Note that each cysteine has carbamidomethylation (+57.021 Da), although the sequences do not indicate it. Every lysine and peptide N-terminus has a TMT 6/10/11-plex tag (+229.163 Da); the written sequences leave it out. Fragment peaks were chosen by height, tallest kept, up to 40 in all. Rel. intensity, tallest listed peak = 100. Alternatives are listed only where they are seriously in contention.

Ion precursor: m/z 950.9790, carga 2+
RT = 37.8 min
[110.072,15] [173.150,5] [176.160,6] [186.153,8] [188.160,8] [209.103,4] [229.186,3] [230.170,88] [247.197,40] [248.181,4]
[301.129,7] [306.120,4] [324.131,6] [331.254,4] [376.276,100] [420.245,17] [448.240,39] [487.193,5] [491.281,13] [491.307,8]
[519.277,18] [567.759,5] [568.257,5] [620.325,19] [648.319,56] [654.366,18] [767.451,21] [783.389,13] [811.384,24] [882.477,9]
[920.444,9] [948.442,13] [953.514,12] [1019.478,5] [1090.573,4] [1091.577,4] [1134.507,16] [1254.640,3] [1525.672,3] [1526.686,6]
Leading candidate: W[+31.9898]AEYHADIYDK
Conf.: probable
Formula: C82[13C]8H127N17[15N]2O26
Calculated mass: 1899.9409 Da
Error: +1.4 ppm
Share of listed intensity explained: 86%
Backbone bonds with an ion: 10 of 10
Protein match: 14 kDa phosphohistidine phosphatase (Phpt1, Q9DAK9)
Position in protein: 48-58
Observed mass: 1899.943 Da
Peak annotations: 376.276 -> y1+, 230.170 -> intact tag, 648.319 -> b3+, 448.240 -> b1+, 811.384 -> b4+, 767.451 -> y4+, 620.325 -> a3+, 654.366 -> y3+, 519.277 -> b2+, 420.245 -> a1+, 1134.507 -> b7+, 110.072 -> Imm-H, 491.281 -> a2+, 783.389 -> a4+, 948.442 -> b5+, 953.514 -> y6+, 882.477 -> y5+, 920.444 -> a5+, 491.307 -> y2+, 301.129 -> internal-YH, 324.131 -> internal-HAD, 568.257 -> b7++ isotope, 1019.478 -> b6+, 487.193 -> internal-YHAD, 567.759 -> b7++, 1091.577 -> y7+ isotope, 1090.573 -> y7+, 209.103 -> internal-HA, 1525.672 -> b10+

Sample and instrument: The sample originates from Mus musculus. Experimental condition: strain: C57BL/6 background; material: tibialis anterior muscle; health: mixed: healthy and Duchenne muscular dystrophy models; time: 80 weeks of age; multiplexed genotypes: wild type, mdx, mdx52 (3 mice each); fraction: IEF fraction 49. The proteins were cleaved with trypsin. Spectra were recorded on Q Exactive using HCD fragmentation.